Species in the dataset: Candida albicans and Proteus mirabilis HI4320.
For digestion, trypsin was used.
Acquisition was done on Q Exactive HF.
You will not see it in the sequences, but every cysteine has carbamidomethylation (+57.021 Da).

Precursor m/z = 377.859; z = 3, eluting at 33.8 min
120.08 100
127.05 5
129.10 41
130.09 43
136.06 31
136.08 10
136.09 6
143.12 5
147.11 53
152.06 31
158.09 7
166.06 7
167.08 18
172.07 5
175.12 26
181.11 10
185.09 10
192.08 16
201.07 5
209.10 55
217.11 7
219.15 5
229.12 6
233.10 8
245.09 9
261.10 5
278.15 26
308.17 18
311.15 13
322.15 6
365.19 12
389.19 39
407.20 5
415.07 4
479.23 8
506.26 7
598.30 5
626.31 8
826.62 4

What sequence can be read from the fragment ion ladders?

Precursor m/z = 377.859, charge = 3+, neutral mass = 1130.555 Da.

The y series goes from the C-terminus, and its starting value is water plus a proton (19.018):
y1 147.11: +128.09 = K
y2 278.15: +131.04 = M
y3 407.20: +129.05 = E
y4 506.26: +99.06 = V
Between the last y ion and the whole peptide (MH+): 625.30 = an open gap

Start at 1.007 (a proton) and follow the b series from the N-terminus:
b2 209.10: +208.09 = maybe A + H; order not shown
b3 308.17: +99.07 = V
b4 365.19: +57.02 = G
b5 479.23: +114.04 = N
b6 626.31: +147.08 = F

These steps get as far as (208.09 Da)VGNFVEMK, leaving the gaps open.

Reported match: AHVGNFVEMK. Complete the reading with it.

AH weighs 208.096, for the gap of 208.09.
Peptide mass: 1130.554 Da (calculated).

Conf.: very high
Assignments: 120.08 (F immonium); 129.10 (y1-H2O); 130.09 (y1-NH3); 147.11 (y1); 172.07 (internal GN); 181.11 (a2); 209.10 (b2); 229.12 (internal VE); 278.15 (y2); 308.17 (b3); 365.19 (b4); 389.19 (y3-H2O); 407.20 (y3); 479.23 (b5); 506.26 (y4); 626.31 (b6)